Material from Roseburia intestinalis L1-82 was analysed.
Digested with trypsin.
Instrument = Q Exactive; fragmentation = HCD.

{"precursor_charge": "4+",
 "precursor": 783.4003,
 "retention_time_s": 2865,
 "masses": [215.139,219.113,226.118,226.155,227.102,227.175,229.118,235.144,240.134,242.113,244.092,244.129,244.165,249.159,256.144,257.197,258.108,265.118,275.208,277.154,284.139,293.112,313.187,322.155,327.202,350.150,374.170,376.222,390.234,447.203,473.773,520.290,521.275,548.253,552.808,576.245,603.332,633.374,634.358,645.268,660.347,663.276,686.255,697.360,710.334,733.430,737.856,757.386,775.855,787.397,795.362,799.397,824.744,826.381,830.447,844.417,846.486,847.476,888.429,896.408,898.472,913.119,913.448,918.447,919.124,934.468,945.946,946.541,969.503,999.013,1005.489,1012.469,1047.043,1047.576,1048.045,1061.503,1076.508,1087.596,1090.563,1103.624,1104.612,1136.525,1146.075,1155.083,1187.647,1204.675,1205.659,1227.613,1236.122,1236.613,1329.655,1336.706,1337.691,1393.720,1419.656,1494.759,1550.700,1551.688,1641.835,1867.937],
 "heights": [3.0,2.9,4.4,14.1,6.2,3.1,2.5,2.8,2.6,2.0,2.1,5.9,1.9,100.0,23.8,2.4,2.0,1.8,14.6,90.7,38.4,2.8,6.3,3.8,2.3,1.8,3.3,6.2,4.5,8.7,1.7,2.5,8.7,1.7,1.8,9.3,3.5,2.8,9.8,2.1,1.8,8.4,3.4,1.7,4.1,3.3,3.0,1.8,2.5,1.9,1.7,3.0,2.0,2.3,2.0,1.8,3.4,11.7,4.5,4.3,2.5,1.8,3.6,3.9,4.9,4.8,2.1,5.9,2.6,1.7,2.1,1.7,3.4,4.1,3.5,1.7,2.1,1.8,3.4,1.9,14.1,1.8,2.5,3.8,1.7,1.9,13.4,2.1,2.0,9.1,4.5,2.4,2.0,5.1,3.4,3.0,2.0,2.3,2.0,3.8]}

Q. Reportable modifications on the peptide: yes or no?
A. Yes, this peptide carries deamidation on N25.

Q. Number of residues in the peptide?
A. 27 residues in total.

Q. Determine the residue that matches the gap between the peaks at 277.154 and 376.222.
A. The residue mass of valine (V) is 99.068, which matches the gap of 99.068.

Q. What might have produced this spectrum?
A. LYVPWYESPKPEFTGMTGTVNVLMN[+0.9840]KK
Probability correct: 99%
Alternative assignments: nothing close

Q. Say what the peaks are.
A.
a2: 249.159
b2: 277.154
PW internal: 284.139
PW-28 internal: 256.144
y2: 275.208
PK internal: 226.155
y10: 1104.612
y11: 1205.659
y7: 847.476
y5: 634.358
PWYE internal: 576.245
y22(2+): 1236.613
PWY internal: 447.203
y4: 521.275
PWYES internal: 663.276
SPK internal: 313.187
PE internal: 227.102
b3: 376.222
N[+0.9840]K internal: 244.129
y8: 946.541
y13: 1393.720
y24(3+): 919.124
y17(2+): 934.468
y3: 390.234
y23(2+): 1329.655
y9: 1047.576
y21(2+): 1155.083
WY-28 internal: 322.155
y17: 1867.937
y11(2+): 603.332
y20(2+): 1090.563
y19(2+): 1047.043
y6: 733.430
PEF internal: 374.170
y14: 1494.759
YE internal: 293.112
y21-18(2+): 1146.075
y2-18: 257.197
y12: 1336.706
NVL internal: 327.202
y22-18(2+): 1227.613
y22(3+): 824.744
y15: 1641.835
y7-17: 830.447
YE-28 internal: 265.118
y12-17(2+): 660.347
y10-17: 1087.596
WY internal: 350.150
y10(2+): 552.808
y11-18: 1187.647
y8(2+): 473.773
y13(2+): 697.360

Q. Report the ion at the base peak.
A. The signal at m/z 249.159 is annotated a2: the first 2 residues (LY), charge 1+, minus CO.

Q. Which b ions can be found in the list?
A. b2 and b3.